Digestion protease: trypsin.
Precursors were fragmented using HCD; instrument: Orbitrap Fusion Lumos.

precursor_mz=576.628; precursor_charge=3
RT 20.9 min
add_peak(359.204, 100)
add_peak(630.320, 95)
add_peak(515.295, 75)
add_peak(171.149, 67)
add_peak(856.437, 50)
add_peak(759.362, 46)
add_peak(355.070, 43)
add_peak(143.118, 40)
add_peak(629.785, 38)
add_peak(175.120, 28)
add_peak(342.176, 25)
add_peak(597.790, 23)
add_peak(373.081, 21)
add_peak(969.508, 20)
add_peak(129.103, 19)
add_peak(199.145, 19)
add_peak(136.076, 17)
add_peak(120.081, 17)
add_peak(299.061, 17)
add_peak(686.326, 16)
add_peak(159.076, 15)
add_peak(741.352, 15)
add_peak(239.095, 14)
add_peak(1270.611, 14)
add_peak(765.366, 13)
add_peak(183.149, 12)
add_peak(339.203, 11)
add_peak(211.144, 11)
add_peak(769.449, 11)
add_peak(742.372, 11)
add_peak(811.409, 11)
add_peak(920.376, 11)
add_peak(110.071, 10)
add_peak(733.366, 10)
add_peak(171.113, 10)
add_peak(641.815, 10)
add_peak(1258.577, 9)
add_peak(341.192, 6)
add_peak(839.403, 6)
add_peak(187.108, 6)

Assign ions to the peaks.
y1 +R = 175.12; y3 +PS = 359.20; y5 +GV = 515.30; y6 +D = 630.32; y7 +E = 759.36; b2 +GL = 171.11; b8 = 856.44; b9 +L = 969.51; b12 +EDG = 1270.61; y3-H2O = 341.19; y3-NH3 = 342.18; y7-H2O = 741.35; b8-NH3 = 839.40; a2 = 143.12; int(GT) = 159.08; H immonium = 110.07; Y immonium = 136.08

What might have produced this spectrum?
#1 GLIYHGTNLEDGVPSR	almost certain

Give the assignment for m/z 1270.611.
The annotation at m/z 1270.611 is b12, which stands for the first 12 residues (GLIYHGTNLEDG), charge 1+.

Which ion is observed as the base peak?
m/z 359.204 is assigned as y3, that is, the last 3 residues (PSR), charge 1+.

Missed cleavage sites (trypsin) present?
Zero missed sites.

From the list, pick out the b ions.
b2, b8, b9 and b12.